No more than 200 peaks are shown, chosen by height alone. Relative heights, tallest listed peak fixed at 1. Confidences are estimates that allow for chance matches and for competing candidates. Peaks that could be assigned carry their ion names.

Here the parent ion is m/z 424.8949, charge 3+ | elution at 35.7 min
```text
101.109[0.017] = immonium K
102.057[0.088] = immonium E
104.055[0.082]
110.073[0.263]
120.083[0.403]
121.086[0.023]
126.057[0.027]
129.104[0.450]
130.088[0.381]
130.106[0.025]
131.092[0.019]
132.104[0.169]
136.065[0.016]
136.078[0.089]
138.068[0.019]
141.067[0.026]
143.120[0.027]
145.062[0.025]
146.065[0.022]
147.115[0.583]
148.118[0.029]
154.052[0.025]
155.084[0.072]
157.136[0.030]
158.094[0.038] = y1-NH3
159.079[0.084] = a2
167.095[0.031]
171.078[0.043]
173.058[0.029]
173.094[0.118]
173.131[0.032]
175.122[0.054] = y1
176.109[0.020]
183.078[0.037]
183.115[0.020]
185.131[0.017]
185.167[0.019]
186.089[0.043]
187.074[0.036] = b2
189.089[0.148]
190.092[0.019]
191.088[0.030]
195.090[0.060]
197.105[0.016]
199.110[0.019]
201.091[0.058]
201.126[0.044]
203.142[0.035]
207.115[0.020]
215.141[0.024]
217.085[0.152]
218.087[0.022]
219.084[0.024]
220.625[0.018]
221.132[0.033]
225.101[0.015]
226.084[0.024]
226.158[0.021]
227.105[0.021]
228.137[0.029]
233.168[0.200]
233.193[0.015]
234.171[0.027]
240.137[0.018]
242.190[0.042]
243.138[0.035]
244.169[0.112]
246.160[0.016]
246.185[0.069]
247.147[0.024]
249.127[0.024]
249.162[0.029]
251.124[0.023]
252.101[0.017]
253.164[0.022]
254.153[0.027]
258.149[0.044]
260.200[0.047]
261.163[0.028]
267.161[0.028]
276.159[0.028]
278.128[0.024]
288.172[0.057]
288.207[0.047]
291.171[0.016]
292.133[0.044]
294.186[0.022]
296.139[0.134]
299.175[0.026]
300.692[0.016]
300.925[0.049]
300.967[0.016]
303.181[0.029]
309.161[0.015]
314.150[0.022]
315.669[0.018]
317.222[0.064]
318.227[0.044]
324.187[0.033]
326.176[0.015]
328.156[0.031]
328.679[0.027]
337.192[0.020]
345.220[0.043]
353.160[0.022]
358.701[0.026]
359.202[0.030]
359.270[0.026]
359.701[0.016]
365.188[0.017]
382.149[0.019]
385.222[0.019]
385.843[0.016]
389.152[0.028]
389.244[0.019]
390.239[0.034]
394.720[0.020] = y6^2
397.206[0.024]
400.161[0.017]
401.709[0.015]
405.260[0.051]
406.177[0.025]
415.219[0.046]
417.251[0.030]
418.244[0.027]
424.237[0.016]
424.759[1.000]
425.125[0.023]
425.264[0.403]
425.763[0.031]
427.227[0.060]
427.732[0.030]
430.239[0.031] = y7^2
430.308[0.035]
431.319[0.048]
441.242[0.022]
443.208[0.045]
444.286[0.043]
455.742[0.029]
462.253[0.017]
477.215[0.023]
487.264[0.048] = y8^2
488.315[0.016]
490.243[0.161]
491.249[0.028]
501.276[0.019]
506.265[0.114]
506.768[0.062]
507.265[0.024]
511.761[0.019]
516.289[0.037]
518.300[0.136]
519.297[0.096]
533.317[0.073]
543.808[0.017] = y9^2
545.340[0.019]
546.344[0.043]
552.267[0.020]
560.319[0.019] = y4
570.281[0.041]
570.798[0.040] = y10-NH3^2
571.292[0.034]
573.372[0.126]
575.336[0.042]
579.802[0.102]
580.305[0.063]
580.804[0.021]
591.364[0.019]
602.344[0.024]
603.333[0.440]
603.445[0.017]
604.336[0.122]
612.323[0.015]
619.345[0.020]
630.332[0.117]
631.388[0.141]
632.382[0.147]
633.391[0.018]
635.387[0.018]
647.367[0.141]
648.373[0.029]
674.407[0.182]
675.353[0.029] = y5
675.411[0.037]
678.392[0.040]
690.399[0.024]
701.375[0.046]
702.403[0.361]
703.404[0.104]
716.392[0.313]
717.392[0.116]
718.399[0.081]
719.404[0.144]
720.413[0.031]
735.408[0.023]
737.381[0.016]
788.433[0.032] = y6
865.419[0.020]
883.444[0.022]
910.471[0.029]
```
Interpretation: DALNALDEQKR
Match confidence: 0.90
Modified residues: none | Molecular formula: C52H89N17O20 | Calculated monoisotopic mass: 1271.6470 Da | Precursor error: +12.5 ppm | Matched intensity: 4% | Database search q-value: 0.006 | Protein's organism: Carnobacterium maltaromaticum | Measured neutral mass: 1271.663 Da

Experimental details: Experimental condition: material: bacterial cells; medium: meat simulation medium; time: exponential growth phase. The proteins had been digested by trypsin. Acquired on Q Exactive HF-X with HCD.